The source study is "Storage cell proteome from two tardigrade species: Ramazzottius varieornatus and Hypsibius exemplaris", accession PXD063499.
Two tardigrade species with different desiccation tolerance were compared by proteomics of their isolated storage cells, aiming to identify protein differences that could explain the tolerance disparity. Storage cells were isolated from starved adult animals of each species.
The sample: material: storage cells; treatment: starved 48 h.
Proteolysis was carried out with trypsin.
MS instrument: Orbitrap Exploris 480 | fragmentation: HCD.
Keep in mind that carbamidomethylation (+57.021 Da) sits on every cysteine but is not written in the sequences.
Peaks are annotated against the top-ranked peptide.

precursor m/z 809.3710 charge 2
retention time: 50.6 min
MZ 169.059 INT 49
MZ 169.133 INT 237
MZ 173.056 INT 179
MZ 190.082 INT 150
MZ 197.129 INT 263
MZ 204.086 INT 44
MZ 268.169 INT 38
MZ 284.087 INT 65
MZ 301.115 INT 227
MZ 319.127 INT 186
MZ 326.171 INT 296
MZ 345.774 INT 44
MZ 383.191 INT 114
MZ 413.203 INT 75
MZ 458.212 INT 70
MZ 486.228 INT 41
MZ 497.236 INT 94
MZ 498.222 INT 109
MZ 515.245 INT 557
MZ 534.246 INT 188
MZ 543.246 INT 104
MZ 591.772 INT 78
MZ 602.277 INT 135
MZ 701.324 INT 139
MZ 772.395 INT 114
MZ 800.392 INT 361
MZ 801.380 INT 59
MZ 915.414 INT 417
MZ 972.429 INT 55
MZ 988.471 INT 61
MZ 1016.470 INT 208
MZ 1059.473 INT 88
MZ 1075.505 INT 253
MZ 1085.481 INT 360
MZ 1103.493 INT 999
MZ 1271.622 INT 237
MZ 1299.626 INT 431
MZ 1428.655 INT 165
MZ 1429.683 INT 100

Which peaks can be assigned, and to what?
y(2) 190.082
y(3) 319.127
y(5) 515.245
y(6) 602.277
b(4) 486.228
b(6) 701.324
b(7) 800.392
b(8) 915.414
b(8)²⁺ 458.212
b(9) 1016.470
b(10) 1103.493
b(12) 1299.626
b(13) 1428.655
y(2)-NH3 173.056
y(3)-H2O 301.115
y(5)-H2O 497.236
y(5)-NH3 498.222
b(10)-H2O 1085.481
b(10)-H2O²⁺ 543.246
b(11)-H2O²⁺ 591.772
a(7) 772.395
a(9) 988.471
a(10) 1075.505
a(12) 1271.622
internal-PV-CO 169.133
internal-PV 197.129
internal-PVE 326.171
internal-PVEG 383.191
internal-SPVE 413.203

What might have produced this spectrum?
DVRDTNVDTSPVEGN [high, 99%]

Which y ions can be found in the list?
y2, y3, y5 and y6.

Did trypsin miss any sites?
Yes, 1: after R3.

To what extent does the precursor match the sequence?
Expected m/z 809.3712; deviation -0.2 ppm.

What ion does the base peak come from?
Ion: b(10). m/z: 1103.493. Corresponds to the first 10 residues (DVRDTNVDTS), charge 1+.